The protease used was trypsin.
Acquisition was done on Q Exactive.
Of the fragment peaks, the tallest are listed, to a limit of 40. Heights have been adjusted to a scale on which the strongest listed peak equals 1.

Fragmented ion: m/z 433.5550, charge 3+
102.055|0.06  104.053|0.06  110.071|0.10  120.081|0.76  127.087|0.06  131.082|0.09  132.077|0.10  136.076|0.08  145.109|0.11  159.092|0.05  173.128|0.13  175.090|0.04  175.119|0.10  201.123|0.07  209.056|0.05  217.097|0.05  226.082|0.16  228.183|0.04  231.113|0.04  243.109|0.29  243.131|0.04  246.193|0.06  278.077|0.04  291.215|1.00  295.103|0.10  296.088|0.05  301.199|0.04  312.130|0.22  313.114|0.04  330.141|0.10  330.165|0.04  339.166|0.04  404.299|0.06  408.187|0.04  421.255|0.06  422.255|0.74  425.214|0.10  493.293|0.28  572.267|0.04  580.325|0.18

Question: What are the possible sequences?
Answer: NQSLEFSAMK[iTRAQ4plex] (0.99)

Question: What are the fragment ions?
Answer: 291.22 y(1) | 422.26 y(2) | 493.29 y(3) | 580.33 y(4) | 243.11 b(2) | 330.14 b(3) | 572.27 b(5) | 226.08 b(2)-NH3 | 312.13 b(3)-H2O | 313.11 b(3)-NH3 | 425.21 b(4)-H2O | 173.13 internal SL-CO | 201.12 internal SL | 330.17 internal SLE | 102.06 E immonium | 104.05 M immonium | 120.08 F immonium | 145.11 cleaved tag

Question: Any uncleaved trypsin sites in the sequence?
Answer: None present.

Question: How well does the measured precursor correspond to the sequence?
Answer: The m/z should be 433.5559 in theory, so the error is -2.0 ppm.

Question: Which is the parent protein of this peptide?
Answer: A-kinase anchor protein 4 (Akap4, Q60662), residues 461 to 470 (not unique: other genes encoding it, 1).